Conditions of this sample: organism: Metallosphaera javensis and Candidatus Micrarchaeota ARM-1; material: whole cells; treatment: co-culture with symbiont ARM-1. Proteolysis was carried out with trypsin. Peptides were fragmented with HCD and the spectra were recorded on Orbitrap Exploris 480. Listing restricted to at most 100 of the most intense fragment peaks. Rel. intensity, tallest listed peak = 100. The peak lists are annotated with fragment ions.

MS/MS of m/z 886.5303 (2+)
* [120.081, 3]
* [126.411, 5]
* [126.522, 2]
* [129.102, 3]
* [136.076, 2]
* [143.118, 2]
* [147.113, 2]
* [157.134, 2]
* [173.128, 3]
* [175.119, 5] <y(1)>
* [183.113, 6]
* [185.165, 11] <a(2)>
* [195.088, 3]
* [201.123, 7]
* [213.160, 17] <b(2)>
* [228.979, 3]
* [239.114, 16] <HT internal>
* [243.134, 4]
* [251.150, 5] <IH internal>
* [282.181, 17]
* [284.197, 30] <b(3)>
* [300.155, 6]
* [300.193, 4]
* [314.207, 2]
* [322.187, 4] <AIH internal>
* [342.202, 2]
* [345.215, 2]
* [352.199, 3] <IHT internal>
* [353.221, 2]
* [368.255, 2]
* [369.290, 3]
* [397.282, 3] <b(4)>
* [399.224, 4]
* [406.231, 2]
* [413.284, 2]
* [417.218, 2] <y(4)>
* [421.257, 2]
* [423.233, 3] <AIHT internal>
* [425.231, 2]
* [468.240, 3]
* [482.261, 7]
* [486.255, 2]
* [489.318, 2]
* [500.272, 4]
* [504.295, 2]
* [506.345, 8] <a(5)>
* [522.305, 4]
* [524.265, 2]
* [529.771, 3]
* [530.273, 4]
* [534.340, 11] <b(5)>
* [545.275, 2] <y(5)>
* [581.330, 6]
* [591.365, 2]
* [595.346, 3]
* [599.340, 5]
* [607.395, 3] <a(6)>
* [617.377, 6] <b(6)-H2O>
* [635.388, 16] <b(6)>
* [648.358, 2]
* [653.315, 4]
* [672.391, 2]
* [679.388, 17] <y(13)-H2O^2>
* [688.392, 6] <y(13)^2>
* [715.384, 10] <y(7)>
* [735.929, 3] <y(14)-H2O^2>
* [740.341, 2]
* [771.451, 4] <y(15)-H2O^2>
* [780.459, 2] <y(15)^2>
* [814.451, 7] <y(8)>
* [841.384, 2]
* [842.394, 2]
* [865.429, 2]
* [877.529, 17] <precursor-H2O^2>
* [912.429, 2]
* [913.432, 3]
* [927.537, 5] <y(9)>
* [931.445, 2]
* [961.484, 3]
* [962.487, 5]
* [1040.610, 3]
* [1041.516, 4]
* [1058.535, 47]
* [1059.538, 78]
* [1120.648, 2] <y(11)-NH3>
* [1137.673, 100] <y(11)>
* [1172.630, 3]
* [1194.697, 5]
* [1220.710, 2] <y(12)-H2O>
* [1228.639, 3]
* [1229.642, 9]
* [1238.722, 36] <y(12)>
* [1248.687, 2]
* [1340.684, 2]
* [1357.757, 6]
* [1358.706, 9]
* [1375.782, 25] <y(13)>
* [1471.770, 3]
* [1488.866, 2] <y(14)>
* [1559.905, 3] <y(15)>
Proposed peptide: VIAIHTPLLVGLQGGQR (prob. 99%)
Molecular formula: C80H138N24O21 | Error: -0.4 ppm | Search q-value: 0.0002 | Observed mass: 1771.046 Da